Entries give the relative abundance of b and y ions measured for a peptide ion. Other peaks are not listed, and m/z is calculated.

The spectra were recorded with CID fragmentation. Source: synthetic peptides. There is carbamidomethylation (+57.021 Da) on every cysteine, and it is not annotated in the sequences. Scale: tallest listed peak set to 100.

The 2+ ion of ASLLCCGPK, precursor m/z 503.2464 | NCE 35
621.248 (100) (y5)
424.212 (92) (y7++)
734.332 (72) (y6)
847.416 (20) (y7)
272.160 (17) (b3)
385.245 (17) (b4)
461.218 (16) (y4)
467.728 (15) (y8++)
301.187 (8) (y3)
367.670 (6) (y6++)
244.166 (5) (y2)
762.327 (5) (b7)
545.275 (4) (b5)
705.306 (4) (b6)
159.076 (3) (b2)
934.448 (1) (y8)
859.380 (1) (b8)
311.128 (1) (y5++)
147.113 (1) (y1)
231.112 (1) (y4++)

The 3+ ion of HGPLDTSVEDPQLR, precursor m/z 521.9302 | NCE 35
757.384 (100) (y6)
468.725 (63) (b9++)
628.341 (58) (y5)
513.314 (47) (y4)
404.203 (37) (b8++)
428.730 (32) (y7++)
708.331 (29) (b7)
807.400 (28) (b8)
695.336 (15) (b13++)
257.161 (14) (y4++)
379.196 (12) (y6++)
314.674 (12) (y5++)
621.299 (9) (b6)
856.452 (9) (y7)
472.246 (8) (y8++)
354.669 (7) (b7++)
288.203 (6) (y2)
936.442 (5) (b9)
638.794 (5) (b12++)
405.224 (5) (b4)
1051.469 (5) (b10)
175.119 (4) (y1)
416.262 (3) (y3)
311.153 (2) (b6++)
574.765 (1) (b11++)
943.484 (1) (y8)
260.629 (1) (b5++)
685.352 (1) (y12++)
1276.580 (1) (b12)
580.283 (1) (y10++)
292.140 (1) (b3)
195.088 (1) (b2)
520.251 (1) (b5)
1272.643 (1) (y11)

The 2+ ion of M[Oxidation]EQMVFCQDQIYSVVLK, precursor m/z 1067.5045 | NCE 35
1499.756 (100) (y12)
1352.688 (62) (y11)
708.429 (24) (y6)
1598.825 (22) (y13)
635.253 (20) (b5)
545.366 (17) (y5)
1426.580 (17) (b11)
1192.657 (17) (y10)
782.321 (17) (b6)
929.466 (16) (y15++)
949.572 (15) (y8)
359.265 (14) (y3)
405.144 (13) (b3)
536.184 (12) (b4)
1589.643 (11) (b12)
1729.865 (10) (y14)
821.513 (10) (y7)
1185.437 (8) (b9)
1775.744 (8) (b14)
1313.496 (8) (b10)
1874.812 (7) (b15)
942.352 (7) (b7)
458.334 (4) (y4)
1676.675 (3) (b13)
865.436 (3) (y14++)
1987.896 (2) (b16)
750.382 (2) (y12++)
1857.924 (2) (y15)
676.848 (1) (y11++)
993.987 (1) (y16++)
475.289 (1) (y8++)
1070.410 (1) (b8)
1986.966 (1) (y16)
596.832 (1) (y10++)
532.803 (1) (y9++)
1064.599 (1) (y9)